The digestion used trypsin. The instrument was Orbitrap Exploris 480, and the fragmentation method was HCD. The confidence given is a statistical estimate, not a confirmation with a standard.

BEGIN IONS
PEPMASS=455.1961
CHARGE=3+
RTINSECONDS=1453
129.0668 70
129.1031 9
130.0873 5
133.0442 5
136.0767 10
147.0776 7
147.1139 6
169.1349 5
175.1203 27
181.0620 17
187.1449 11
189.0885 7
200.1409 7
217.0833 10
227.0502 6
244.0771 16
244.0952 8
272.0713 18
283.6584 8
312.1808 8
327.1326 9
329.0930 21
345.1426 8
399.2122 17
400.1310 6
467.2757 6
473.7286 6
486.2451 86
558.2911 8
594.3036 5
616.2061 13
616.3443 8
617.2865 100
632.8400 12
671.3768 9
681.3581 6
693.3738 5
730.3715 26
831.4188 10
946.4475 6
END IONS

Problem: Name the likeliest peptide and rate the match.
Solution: EC[+57.0215]GADTLMSSHR, probability 99%

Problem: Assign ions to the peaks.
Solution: y1 175.1203, y2 312.1808, y3 399.2122, y4 486.2451, y5 617.2865, y6 730.3715, y7 831.4188, y8 946.4475, y8²⁺ 473.7286, b2-H2O 272.0713, b3-H2O 329.0930, b4-H2O 400.1310, b6-H2O 616.2061, int. GA 129.0668, int. DT-CO 189.0885, int. DT 217.0833, int. GAD 244.0952, int. GADT 345.1426, immonium C(cam) 133.0442

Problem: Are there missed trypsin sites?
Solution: None.